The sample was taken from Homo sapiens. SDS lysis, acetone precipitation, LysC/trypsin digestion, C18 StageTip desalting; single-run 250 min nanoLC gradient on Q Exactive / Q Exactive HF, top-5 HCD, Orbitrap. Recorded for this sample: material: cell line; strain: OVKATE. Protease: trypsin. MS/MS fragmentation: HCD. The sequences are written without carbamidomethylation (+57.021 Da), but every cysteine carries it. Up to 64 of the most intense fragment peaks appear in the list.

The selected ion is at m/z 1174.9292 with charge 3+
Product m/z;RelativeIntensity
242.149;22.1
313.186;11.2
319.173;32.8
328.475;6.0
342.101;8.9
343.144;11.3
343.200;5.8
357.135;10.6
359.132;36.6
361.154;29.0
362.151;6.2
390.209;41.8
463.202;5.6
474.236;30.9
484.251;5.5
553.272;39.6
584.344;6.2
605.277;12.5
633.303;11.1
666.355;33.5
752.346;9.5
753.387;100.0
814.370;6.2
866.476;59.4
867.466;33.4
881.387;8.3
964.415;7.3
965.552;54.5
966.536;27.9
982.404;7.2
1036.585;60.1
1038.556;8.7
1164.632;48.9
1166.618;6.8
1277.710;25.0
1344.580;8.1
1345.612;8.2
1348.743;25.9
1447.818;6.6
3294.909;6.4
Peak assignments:
319.173 y3 +SGR
390.209 y4 +A
553.272 y5 +Y
666.355 y6 +L
753.387 y7 +S
866.476 y8 +L
965.552 y9 +V
1036.585 y10 +A
1164.632 y11 +Q
1277.710 y12 +I
1348.743 y13 +A
1447.818 y14 +V
242.149 int. QI
313.186 int. AIQ
343.144 int. MTQ-H2O
343.200 int. TQI
361.154 int. MTQ
463.202 int. PAMY
474.236 int. MTQI
633.303 int. PAMYVA
Match: [+42.0106]-EKMTQIMFEAFNTPAMYVAIQAVLSLYASGR (probable)
Molecular formula: C159H248N38O46S3; Monoisotopic mass: 3521.7397 Da; Mass error: +7.4 ppm; From protein: Beta-actin-like protein 2 (ACTBL2, Q562R1); Taxon: Homo sapiens; Neutral mass: 3521.766 Da; Order not fixed by the main ion series: E1-Y17, S29-R31